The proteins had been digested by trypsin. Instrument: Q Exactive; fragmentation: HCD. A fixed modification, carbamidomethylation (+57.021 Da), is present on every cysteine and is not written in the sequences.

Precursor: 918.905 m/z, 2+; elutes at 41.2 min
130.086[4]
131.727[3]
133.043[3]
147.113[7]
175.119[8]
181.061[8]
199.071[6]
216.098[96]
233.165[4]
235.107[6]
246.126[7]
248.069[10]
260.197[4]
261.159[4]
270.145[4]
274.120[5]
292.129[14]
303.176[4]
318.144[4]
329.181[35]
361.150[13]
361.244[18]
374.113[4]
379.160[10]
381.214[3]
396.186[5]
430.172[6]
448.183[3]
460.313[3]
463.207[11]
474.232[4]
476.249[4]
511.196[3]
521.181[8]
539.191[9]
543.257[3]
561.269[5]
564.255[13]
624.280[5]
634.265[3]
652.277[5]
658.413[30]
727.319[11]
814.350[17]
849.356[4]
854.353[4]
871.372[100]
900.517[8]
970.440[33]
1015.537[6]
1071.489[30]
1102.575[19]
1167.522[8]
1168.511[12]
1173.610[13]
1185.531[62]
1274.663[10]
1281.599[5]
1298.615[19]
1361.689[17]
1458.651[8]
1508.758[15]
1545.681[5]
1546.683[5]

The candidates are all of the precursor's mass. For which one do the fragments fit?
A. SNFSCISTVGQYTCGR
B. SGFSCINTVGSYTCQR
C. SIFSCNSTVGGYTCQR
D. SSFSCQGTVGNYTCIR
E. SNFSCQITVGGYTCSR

B, SGFSCINTVGSYTCQR. Matched ions (b and y): 1 for A, 17 for B, 5 for C, 1 for D and 1 for E.

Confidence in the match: confident
Annotated peaks:
imm. C(cam) 133.043
y1 175.119
FS internal 235.107
SC internal 248.069
b3-H2O 274.120
b3 292.129
y2 303.176
b4-H2O 361.150
b4 379.160
y3 463.207
a5 511.196
b5-H2O 521.181
b5 539.191
y4 564.255
a6 624.280
b6-H2O 634.265
b6 652.277
y5 727.319
y6 814.350
b8-H2O 849.356
y7-NH3 854.353
y7 871.372
y8 970.440
y9 1071.489
y10-H2O 1167.522
y10-NH3 1168.511
y10 1185.531
y11-NH3 1281.599
y11 1298.615
y12 1458.651
y13 1545.681
y13 13C 1546.683
Another precursor seems to contribute: SQIFSTASDNQPTVTIK, charge 2, m/z 918.97; its peaks: y1 147.113, b2 216.098, y2 260.197, b3 329.181, y3 361.244, y4 460.313, b4 476.249, y6 658.413, y8 900.517, y9 1015.537, y10 1102.575, y11 1173.610, y12 1274.663, y13 1361.689, y14 1508.758